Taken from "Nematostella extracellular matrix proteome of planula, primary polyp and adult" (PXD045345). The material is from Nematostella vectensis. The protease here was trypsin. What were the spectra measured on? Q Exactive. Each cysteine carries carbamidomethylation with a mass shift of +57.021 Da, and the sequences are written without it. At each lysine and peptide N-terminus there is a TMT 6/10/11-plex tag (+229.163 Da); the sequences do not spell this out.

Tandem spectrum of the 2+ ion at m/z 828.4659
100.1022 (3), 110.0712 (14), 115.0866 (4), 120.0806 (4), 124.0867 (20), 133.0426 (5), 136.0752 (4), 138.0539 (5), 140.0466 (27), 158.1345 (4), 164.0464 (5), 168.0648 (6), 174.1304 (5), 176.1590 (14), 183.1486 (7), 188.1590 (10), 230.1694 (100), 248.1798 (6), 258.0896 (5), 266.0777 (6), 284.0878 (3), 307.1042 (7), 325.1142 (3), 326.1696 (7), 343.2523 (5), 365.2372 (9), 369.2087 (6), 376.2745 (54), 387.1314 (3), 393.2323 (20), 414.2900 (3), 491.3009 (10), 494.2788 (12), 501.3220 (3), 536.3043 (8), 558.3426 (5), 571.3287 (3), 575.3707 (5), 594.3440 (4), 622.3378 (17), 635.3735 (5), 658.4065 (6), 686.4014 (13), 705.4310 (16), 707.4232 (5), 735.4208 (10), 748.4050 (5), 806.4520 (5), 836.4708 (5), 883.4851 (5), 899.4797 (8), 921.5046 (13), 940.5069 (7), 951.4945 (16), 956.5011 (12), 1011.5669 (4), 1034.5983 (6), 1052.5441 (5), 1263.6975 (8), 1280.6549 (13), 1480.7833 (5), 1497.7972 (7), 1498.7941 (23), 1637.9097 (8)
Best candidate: YTQLTDTIDK (confidence 0.99)
Elemental formula: C68[13C]8H124N14[15N]2O24 | Monoisotopic mass: 1654.9183 Da | Error: -0.7 ppm | Backbone bonds with an ion: 9 of 9 | Protein: E3 ubiquitin-protein ligase TRIM71-like (NEMVEDRAFT_v1g238127, A7RGQ9) | Position in protein: 246-255 | Species: Nematostella vectensis | Measured neutral mass: 1654.917 Da | Order not shown by the fragments: none
Peak annotations:
m/z 136.0752: immonium Y
m/z 230.1694: cleaved tag
m/z 365.2372: a1
m/z 376.2745: y1
m/z 393.2323: b1
m/z 491.3009: y2
m/z 494.2788: b2
m/z 594.3440: a3
m/z 622.3378: b3
m/z 705.4310: y4
m/z 707.4232: a4
m/z 735.4208: b4
m/z 836.4708: b5
m/z 921.5046: y6
m/z 951.4945: b6
m/z 1034.5983: y7
m/z 1052.5441: b7
m/z 1263.6975: y9
m/z 1280.6549: b9